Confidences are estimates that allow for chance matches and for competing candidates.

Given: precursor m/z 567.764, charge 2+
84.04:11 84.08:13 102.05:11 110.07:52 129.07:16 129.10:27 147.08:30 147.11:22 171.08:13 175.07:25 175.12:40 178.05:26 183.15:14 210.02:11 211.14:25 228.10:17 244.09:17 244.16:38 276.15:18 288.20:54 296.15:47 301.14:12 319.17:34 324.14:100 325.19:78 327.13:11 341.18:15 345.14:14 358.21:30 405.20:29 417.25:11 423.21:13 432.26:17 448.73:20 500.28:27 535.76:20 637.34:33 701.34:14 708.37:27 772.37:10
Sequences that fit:
1. SSSTAHM[Oxidation]ELR | very strong
Intensity explained: 38% | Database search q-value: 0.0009 | Stretches of unproven order: S3-T4, H6-M7
Annotated peaks: [(84.04, "E-18 immonium"), (102.05, "E immonium"), (110.07, "H immonium"), (147.08, "a2"), (175.07, "b2"), (175.12, "y1"), (244.09, "b3-18"), (288.20, "y2"), (345.14, "b4-18"), (417.25, "y3"), (500.28, "y4-64"), (535.76, "parent-64(2+)"), (637.34, "y5-64"), (701.34, "y5"), (708.37, "y6-64"), (772.37, "y6")]

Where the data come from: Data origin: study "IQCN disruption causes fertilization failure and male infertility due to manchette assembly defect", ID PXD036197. The sample comes from Mus musculus. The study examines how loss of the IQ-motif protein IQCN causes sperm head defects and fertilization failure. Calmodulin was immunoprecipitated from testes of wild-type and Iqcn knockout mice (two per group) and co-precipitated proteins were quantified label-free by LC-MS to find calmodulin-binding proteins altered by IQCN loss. Sample conditions: strain: C57BL/6J; material: testis; time: 8 weeks of age; extract: calmodulin immunoprecipitation eluate. The peptides come from proteins digested with trypsin. Measurements were performed with Q Exactive HF as the instrument. Where isotope peaks gave a fragment's charge, it was converted to its singly charged m/z.